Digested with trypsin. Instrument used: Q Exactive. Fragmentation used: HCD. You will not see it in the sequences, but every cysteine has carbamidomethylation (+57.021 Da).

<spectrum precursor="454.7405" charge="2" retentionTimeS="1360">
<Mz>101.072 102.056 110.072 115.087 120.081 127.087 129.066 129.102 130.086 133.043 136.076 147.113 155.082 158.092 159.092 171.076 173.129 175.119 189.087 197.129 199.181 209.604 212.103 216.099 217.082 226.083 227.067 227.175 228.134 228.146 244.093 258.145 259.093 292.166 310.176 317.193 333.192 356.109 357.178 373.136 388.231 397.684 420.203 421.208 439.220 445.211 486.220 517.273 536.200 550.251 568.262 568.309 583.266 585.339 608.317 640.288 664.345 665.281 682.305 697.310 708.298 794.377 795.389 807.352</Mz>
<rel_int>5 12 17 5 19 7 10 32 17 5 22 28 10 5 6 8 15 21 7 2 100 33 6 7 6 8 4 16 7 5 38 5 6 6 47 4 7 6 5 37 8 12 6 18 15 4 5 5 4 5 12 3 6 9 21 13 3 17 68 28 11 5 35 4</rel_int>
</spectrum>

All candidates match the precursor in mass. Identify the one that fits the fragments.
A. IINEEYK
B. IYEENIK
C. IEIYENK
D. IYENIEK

A.

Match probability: 0.99
Peak identities: 102.056 = imm. E, 129.102 = y1-H2O, 130.086 = y1-NH3, 136.076 = imm. Y, 147.113 = y1, 199.181 = a2, 216.099 = internal-NE-CO, 226.083 = internal-NE-H2O, 227.175 = b2, 228.134 = internal-IN, 244.093 = internal-NE, 259.093 = internal-EE, 292.166 = y2-H2O, 310.176 = y2, 357.178 = internal-INE, 373.136 = internal-NEE, 421.208 = y3-H2O, 439.220 = y3, 486.220 = internal-INEE, 536.200 = internal-NEEY, 550.251 = y4-H2O, 568.262 = y4, 665.281 = y5-NH3, 682.305 = y5, 795.389 = y6